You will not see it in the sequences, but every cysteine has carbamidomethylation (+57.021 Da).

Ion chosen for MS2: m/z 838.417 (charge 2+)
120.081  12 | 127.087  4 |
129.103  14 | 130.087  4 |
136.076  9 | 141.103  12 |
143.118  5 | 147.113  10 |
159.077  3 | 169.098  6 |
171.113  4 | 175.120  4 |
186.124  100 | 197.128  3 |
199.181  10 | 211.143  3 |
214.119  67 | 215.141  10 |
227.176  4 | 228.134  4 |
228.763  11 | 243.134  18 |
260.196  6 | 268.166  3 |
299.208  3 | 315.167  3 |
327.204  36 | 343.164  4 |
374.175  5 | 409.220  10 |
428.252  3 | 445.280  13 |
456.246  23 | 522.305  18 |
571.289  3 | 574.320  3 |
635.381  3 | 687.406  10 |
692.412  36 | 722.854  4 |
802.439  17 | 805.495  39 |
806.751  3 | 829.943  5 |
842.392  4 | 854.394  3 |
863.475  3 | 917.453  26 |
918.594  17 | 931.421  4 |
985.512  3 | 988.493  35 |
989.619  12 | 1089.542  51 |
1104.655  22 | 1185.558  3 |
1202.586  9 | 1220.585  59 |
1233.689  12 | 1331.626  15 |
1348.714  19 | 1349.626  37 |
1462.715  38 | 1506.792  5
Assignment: NVLEMTADDLENALK
How sure: 99%
Mods: none
Formula: C70H118N18O27S
Share of listed intensity explained: 65%
Backbone bonds with an ion: 12 of 14
Precursor neutral mass: 1674.819 Da
Annotation: 147.11 y1, 260.20 y2, 445.28 y4, 574.32 y5, 687.41 y6, 802.44 y7, 917.45 y8, 988.49 y9, 1089.54 y10, 1220.59 y11, 1349.63 y12, 1462.72 y13, 214.12 b2, 327.20 b3, 456.25 b4, 129.10 y1-H2O, 130.09 y1-NH3, 428.25 y4-NH3, 1202.59 y11-H2O, 1331.63 y12-H2O, 722.85 y13-H2O++, 186.12 a2, 299.21 a3, 215.14 int(LE-CO), 243.13 int(LE), 374.18 int(LEM)

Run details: Species: Mus musculus. Sample details: material: primary hepatocytes; genotype: liver-specific Cluh knockout. The proteins had been digested by trypsin. Fragment spectra were generated by HCD and measured on Q Exactive.